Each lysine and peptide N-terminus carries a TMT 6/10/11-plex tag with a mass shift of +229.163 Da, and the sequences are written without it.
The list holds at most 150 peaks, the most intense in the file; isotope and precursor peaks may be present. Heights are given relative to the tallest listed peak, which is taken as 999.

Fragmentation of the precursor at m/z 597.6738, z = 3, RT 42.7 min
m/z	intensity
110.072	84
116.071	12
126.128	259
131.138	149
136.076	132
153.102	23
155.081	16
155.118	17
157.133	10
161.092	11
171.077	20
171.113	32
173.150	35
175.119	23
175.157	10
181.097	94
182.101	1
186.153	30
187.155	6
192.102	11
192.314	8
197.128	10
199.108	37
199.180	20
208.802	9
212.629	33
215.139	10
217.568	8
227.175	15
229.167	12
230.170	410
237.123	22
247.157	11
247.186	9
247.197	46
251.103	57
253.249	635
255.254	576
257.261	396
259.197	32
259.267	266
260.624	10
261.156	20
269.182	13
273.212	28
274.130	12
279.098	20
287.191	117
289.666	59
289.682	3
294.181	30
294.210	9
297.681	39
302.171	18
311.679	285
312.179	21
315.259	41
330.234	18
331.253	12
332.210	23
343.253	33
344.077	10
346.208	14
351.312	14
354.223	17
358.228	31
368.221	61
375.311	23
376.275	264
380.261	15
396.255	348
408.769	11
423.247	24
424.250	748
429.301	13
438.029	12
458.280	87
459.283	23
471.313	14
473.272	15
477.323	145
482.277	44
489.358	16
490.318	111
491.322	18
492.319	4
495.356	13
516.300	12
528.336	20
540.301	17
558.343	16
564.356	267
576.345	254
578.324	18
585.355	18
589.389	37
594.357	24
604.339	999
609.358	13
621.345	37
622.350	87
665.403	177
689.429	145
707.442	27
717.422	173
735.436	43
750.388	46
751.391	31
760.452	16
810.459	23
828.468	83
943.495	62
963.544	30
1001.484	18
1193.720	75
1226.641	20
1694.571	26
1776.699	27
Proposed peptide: GHPTLIDYTSTK
How sure: confident
Theoretical neutral mass: 1789.9980 Da
Precursor error: +0.9 ppm
Matched intensity: 59%
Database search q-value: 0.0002
Observed mass: 1790.000 Da
Residues whose order the peaks leave open: none
Peak annotations: 110.072 H immonium, 126.128 tag reporter, 131.138 tag reporter, 136.076 Y immonium, 171.113 internal-PT-CO, 181.097 internal-PT-H2O, 182.101 internal-PT-H2O isotope, 197.128 internal-TL-H2O, 199.108 internal-PT, 199.180 internal-LI-CO, 212.629 b2++, 215.139 internal-TL, 227.175 internal-LI, 230.170 whole tag, 251.103 internal-DY-CO, 259.197 a1, 261.156 b3++, 279.098 internal-DY, 287.191 b1, 311.679 b4++, 312.179 b4++ isotope, 368.221 b5++, 376.275 y1, 396.255 a2, 424.250 b2, 473.272 b7-H2O++, 477.323 y2, 482.277 b7++, 540.301 internal-PTLID, 564.356 y3, 594.357 a4, 604.339 b4-H2O, 622.350 b4, 665.403 y4, 707.442 a5, 717.422 b5-H2O, 735.436 b5, 810.459 y5-H2O, 828.468 y5, 943.495 y6, 963.544 b7

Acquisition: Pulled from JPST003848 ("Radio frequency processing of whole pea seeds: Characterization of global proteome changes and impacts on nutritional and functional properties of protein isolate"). The sample derives from Lathyrus oleraceus subsp. oleraceus. Digest: trypsin. Instrument of acquisition: Q Exactive.